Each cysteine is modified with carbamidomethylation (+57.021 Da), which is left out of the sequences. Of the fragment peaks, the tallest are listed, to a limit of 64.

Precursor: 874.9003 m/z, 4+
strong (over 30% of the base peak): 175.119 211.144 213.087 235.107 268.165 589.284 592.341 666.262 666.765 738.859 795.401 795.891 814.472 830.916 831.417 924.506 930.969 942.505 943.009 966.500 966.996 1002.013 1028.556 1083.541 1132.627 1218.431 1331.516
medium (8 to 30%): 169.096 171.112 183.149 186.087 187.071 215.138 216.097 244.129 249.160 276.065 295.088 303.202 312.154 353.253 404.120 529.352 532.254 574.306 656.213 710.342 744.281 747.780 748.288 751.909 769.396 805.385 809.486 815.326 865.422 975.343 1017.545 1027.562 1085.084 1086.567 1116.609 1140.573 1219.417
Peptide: QGDGEADAACDQLYAALSAIGLEPLYDDRNER (prob. 99%)
Modified residues: only the fixed ones; Calculated monoisotopic mass: 3495.5849 Da; Mass error: -3.6 ppm; Backbone bonds with an ion: 16 of 31; Protein match: Proline--tRNA ligase (proS, Q5LUD3); Position in protein: 356-387; Protein's organism: Ruegeria pomeroyi; Neutral mass: 3495.572 Da
Fragment matches:
- y12(2+), 738.859
- y18(2+), 1002.013
- y16(2+), 930.969
- y17(2+) 13C, 966.996
- y19(2+), 1083.541
- y13(2+), 795.401
- y9(2+), 589.284
- b12, 1218.431
- y1, 175.119
- y14(2+), 830.916
- y17(2+), 966.500
- b13, 1331.516
- b2, 186.087
- internal CDQ, 404.120
- b9, 815.326
- y4, 574.306
- b7-NH3, 656.213
- y15-H2O(2+), 865.422
- b8, 744.281
- b10, 975.343
- y11(2+), 710.342

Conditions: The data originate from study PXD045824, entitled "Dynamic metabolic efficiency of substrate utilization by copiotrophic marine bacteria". Species in the dataset: Alteromonas macleodii and Ruegeria pomeroyi DSS-3. The sample was digested using trypsin. Instrument for these spectra: Orbitrap Fusion.